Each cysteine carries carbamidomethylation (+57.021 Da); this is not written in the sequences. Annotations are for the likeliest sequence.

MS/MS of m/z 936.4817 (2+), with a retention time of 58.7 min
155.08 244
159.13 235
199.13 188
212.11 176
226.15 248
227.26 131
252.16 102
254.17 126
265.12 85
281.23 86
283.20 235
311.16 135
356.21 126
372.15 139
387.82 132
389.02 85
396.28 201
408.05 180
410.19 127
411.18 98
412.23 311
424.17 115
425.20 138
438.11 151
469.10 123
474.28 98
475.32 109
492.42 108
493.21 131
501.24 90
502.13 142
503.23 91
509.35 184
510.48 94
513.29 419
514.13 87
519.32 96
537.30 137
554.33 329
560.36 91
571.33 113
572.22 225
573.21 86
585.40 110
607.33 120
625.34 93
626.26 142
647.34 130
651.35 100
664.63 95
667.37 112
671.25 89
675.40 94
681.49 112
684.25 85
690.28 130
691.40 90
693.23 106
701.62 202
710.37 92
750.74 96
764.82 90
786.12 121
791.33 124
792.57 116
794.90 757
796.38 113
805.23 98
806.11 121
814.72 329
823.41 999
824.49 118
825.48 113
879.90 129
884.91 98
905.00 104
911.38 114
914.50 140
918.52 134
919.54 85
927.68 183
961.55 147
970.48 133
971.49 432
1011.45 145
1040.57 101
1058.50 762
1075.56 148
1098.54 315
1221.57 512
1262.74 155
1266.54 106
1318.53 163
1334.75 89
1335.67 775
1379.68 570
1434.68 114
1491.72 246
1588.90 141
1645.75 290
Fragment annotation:
y(1) 155.08
immonium W 159.13
a(2) 199.13
y(2) 226.15
a(5) 410.19
y(3) 412.23
a(6) 509.35
y(4) 513.29
y(4) iso1 514.13
b(6)-H2O 519.32
b(6) 537.30
y(5) 626.26
b(7) 651.35
y(14)^2 794.90
b(8)-H2O 796.38
y(15)^2 823.41
y(16)^2 879.90
y(7) 914.50
precursor-H2O^2 927.68
y(8) 971.49
y(9) 1058.50
y(10) 1221.57
y(11) 1335.67
y(12) 1434.68
y(13) 1491.72
y(14) 1588.90
y(15) 1645.75
Peptide: LLGPGVNYSGCQITWAK(+8)
Assignment confidence: 0.99
Molecular formula: C78[13C]6H130N20[15N]2O24S; Precursor mass error: -0.1 ppm; Intensity explained: 45%; Source protein: Signal transducer and activator of transcription 3 (STAT3, P40763); Species: Homo sapiens

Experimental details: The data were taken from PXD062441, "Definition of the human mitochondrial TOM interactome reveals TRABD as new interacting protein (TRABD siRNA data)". Taxonomy: Homo sapiens. Sample conditions: strain: HEK293 Flp-In T-REx; material: whole cell lysate; medium: SILAC DMEM high glucose with 10% dialyzed FBS; time: 72 h after siRNA transfection; silac mix: TRABD siRNA versus non-targeting siRNA. Protease used: trypsin. Fragmentation was carried out by HCD, with Orbitrap Ascend as the instrument. Fragment tolerance: 0.5 m/z.